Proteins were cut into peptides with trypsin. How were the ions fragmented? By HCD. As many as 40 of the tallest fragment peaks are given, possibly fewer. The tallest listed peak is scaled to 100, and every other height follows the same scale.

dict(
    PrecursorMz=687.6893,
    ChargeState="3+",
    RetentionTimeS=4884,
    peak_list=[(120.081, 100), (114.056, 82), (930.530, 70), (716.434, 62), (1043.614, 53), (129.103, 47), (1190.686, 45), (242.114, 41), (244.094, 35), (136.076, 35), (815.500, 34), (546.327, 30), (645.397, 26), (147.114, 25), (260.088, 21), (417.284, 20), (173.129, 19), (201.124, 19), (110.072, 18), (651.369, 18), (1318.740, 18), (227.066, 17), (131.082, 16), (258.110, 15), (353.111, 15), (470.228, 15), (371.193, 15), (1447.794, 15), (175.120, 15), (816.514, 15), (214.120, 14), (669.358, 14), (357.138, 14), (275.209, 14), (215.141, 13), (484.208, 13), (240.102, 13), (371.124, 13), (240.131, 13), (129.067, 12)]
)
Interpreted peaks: 147.114 is y1 +K, 275.209 is y2 +K, 417.284 is y4 +AA, 546.327 is y5 +E, 645.397 is y6 +V, 716.434 is y7 +A, 815.500 is y8 +V, 930.530 is y9 +D, 1043.614 is y10 +L, 1190.686 is y11 +F, 1318.740 is y12 +Q, 1447.794 is y13 +E, 114.056 is b1 +[+42.0106]-A, 242.114 is b2 +Q, 357.138 is b3 +D, 129.103 is y1-H2O, 651.369 is y12-NH3++, 214.120 is a2, 173.129 is SL-CO internal, 201.124 is SL internal, 244.094 is QD internal, 258.110 is EQ internal, 260.088 is DGS internal, 371.193 is LEQ internal, 120.081 is imm F
Putative peptide: [+42.0106]-AQDGSLEQFLDVAVEAAKK
Assignment confidence: 99%
Competing matches: none close
PTMs: acetylation on the N-terminus
Molecular formula: C90H145N23O32
Theoretical neutral mass: 2060.0426 Da
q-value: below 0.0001
Order taken from the database: G4-L6